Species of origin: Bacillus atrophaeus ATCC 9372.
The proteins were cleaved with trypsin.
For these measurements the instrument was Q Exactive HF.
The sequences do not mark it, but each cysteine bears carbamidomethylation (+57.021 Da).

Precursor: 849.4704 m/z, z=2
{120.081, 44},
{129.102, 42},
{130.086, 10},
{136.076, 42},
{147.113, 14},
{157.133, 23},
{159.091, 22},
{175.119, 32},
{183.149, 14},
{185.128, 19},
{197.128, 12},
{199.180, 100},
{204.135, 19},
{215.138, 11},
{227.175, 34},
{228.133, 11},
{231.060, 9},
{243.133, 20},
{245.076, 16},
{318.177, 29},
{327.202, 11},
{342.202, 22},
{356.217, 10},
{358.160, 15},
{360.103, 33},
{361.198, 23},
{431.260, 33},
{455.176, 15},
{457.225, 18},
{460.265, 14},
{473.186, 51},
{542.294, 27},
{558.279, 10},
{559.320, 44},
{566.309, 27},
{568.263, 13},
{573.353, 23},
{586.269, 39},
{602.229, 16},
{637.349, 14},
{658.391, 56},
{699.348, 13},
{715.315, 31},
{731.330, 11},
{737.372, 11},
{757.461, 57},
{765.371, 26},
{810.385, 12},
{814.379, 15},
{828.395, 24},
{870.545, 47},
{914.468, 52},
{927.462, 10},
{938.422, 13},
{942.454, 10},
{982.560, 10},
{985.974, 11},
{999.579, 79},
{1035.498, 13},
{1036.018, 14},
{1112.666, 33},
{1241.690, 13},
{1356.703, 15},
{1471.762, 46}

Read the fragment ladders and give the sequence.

The precursor ion (m/z 849.4704, charge 2+) has a neutral mass of 1696.926 Da.

We read the y series from the C-terminus, starting from water plus a proton (19.018):
y1 147.113: +128.095 = K
y2 204.135: +57.022 = G
y3 318.177: +114.042 = N
y4 431.260: +113.083 = L/I
y5 559.320: +128.060 = Q
y6 658.391: +99.071 = V
y7 757.461: +99.070 = V
y8 870.545: +113.084 = L/I
y9 999.579: +129.034 = E
y10 1112.666: +113.087 = L/I
y11 1241.690: +129.024 = E
y13 1471.762: +230.072 = a gap that could be D + D, or E + T
From the final y ion to the full peptide (MH+): 226.17 = possibly L/I + L/I

b series, N-terminal residue first, counted from a proton (1.007):
b2 227.175: +226.168 = possibly L/I + L/I
b3 342.202: +115.027 = D
b4 457.225: +115.023 = D
b5 586.269: +129.044 = E
b6 699.348: +113.079 = L/I
b7 828.395: +129.047 = E

Result: <226.168>DDELELVVQLNGK, incomplete where a mass is shown. Any L could be I.

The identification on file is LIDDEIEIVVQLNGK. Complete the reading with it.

226.168 Da is LI, whose residues add up to 226.168.
Peptide mass: 1696.925 Da (calculated).

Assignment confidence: 0.99
Fragment ions:
mz,ion
199.180,a2
999.579,y9
757.461,y7
658.391,y6
473.186,internal-IDDE
870.545,y8
1471.762,y13
559.320,y5
129.102,y1-18
586.269,b5
227.175,b2
1112.666,y10
360.103,internal-DDE
431.260,y4
318.177,y3
542.294,y5-17
828.395,b7
342.202,b3
243.133,internal-EI
204.135,y2
457.225,b4
245.076,internal-DE
358.160,internal-DEI
147.113,y1
699.348,b6
568.263,b5-18
1241.690,y11
810.385,b7-18
228.133,internal-VQ
215.138,internal-EI-28
327.202,internal-VVQ
130.086,y1-17
982.560,y9-17
558.279,a5
356.217,internal-IEI
231.060,internal-DD